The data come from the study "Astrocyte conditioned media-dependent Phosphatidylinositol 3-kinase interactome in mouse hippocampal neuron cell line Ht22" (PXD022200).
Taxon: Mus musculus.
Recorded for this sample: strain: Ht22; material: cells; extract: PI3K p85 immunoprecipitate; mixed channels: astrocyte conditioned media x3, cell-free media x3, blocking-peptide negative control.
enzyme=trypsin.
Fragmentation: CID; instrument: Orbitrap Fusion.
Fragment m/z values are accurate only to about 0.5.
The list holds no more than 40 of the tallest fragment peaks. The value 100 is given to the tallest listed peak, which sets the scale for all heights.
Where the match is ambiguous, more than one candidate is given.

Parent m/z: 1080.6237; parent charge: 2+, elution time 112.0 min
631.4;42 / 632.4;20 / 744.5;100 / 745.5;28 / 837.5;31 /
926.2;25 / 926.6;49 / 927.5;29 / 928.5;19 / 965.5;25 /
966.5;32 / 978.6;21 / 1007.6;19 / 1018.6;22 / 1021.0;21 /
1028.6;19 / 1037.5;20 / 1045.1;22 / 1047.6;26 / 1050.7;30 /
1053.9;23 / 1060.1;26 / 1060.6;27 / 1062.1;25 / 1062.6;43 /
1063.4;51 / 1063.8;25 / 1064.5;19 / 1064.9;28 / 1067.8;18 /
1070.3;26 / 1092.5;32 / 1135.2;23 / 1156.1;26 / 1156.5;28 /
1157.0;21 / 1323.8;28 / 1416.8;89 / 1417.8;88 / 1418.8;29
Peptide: (itraq8)-LAAALPPSGAAVPAPPSGVGR
Confidence in the match: fairly confident
Also possible: none
Molecular formula: C90[13C]7H162N27[15N]O27
Mass error: -1.9 ppm
Intensity explained: 35%
Protein: Insulin receptor substrate 2 (Irs2, P81122)
Position in protein: 690-710
Measured neutral mass: 2159.233 Da
Interpreted peaks:
631.4;42 (b4) / 632.4;20 (b4 13C) / 744.5;100 (b5) / 745.5;28 (b5 13C) / 837.5;31 (y9) /
926.2;25 (n/a) / 926.6;49 (n/a) / 927.5;29 (n/a) / 928.5;19 (n/a) / 965.5;25 (n/a) /
966.5;32 (n/a) / 978.6;21 (n/a) / 1007.6;19 (y11) / 1018.6;22 (n/a) / 1021.0;21 (n/a) /
1028.6;19 (n/a) / 1037.5;20 (n/a) / 1045.1;22 (n/a) / 1047.6;26 (n/a) / 1050.7;30 (n/a) /
1053.9;23 (n/a) / 1060.1;26 (n/a) / 1060.6;27 (n/a) / 1062.1;25 (n/a) / 1062.6;43 (n/a) /
1063.4;51 (n/a) / 1063.8;25 (n/a) / 1064.5;19 (n/a) / 1064.9;28 (n/a) / 1067.8;18 (n/a) /
1070.3;26 (n/a) / 1092.5;32 (n/a) / 1135.2;23 (n/a) / 1156.1;26 (n/a) / 1156.5;28 (n/a) /
1157.0;21 (n/a) / 1323.8;28 (b12) / 1416.8;89 (y16) / 1417.8;88 (y16 13C) / 1418.8;29 (n/a)